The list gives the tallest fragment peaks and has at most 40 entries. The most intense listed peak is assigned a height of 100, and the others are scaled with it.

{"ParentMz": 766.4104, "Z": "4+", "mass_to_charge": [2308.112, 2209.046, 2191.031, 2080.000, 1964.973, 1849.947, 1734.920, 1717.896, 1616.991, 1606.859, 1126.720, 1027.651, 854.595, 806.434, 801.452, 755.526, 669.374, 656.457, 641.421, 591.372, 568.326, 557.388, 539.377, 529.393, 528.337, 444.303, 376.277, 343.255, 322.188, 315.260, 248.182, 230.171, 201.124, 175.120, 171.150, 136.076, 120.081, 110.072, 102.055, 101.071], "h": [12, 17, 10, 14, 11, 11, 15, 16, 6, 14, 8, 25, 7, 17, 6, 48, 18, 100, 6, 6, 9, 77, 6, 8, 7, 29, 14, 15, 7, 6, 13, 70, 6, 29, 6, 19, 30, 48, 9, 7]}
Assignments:
175.12  y1
322.19  y2
568.33  y4
669.37  y5
806.43  y6
1606.86  y11
1734.92  y12
1849.95  y13
1964.97  y14
2080.00  y15
2209.05  y16
2308.11  y17
343.26  b1
444.30  b2
557.39  b3
656.46  b4
755.53  b5
854.60  b6
1717.90  y12-NH3
2191.03  y16-H2O
539.38  b3-H2O
315.26  a1
529.39  a3
101.07  Q immonium
102.06  E immonium
110.07  H immonium
120.08  F immonium
230.17  whole tag
Likeliest peptide: (tmt)-LTLVVVEDDDQGK(tmt)EQEHTFVFR
Conf.: 0.99
PTMs: a TMT 6/10/11-plex tag on the N-terminus and a TMT 6/10/11-plex tag on K13; Chemical formula: C131[13C]8H218N32[15N]2O43; Calculated monoisotopic mass: 3061.6126 Da; Explained intensity: 84%; Source protein: Band 4.1-like protein 5 (EPB41L5, Q9HCM4); Residues: 281-302; Organism: Homo sapiens; Measured neutral mass: 3061.612 Da; Residues the ladder does not order: G12-E16, F19-V20

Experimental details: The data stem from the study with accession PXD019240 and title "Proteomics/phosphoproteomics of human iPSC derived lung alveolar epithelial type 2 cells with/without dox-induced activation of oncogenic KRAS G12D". The biological material was derived from Homo sapiens. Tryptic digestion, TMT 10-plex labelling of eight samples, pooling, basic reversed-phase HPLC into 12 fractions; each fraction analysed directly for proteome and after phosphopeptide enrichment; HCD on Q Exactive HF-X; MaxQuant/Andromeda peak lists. Conditions of this sample: strain: iPSC line with NKX2-1 GFP and SFTPC tdTomato reporters; material: iPSC-derived alveolar epithelial type 2 cells; genotype: doxycycline-inducible KRAS G12D in AAVS1; extract: whole proteome; tmt mix: doxycycline vs vehicle. The protease used was trypsin. What were the spectra measured on? Q Exactive HF-X. Multiply charged fragments may be listed at their singly charged m/z, since the data were charge-deconvoluted.